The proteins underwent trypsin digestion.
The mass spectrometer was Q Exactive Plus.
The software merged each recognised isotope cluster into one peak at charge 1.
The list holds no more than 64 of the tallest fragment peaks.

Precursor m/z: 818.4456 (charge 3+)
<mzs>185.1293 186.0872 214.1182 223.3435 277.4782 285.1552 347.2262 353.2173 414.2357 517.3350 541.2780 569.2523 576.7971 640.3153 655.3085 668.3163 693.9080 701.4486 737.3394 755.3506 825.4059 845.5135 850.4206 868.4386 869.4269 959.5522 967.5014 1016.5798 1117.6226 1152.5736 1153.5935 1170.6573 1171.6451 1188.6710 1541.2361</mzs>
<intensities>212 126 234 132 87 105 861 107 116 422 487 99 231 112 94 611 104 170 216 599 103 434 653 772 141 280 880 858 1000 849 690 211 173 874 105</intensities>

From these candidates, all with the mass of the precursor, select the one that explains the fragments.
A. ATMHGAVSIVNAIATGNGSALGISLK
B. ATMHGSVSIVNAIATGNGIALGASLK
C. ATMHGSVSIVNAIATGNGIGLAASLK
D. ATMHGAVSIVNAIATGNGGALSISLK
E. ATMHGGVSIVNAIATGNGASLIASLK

It is A, ATMHGAVSIVNAIATGNGSALGISLK. b and y ions with a match: 16 for A, 1 for B, 1 for C, 14 for D and 2 for E.

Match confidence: very high, 99%
Peak labels: 347.2262: y3 | 517.3350: y5 | 701.4486: y7 | 845.5135: y9 | 959.5522: y10 | 1016.5798: y11 | 1117.6226: y12 | 1188.6710: y13 | 569.2523: b6 | 668.3163: b7 | 755.3506: b8 | 868.4386: b9 | 967.5014: b10 | 541.2780: b11++ | 1152.5736: b12 | 576.7971: b12++ | 1170.6573: y13-H2O | 1171.6451: y13-NH3 | 737.3394: b8-H2O | 850.4206: b9-H2O | 185.1293: internal AI | 186.0872: internal NA | 214.1182: internal VN | 285.1552: internal VNA | 414.2357: internal SIVN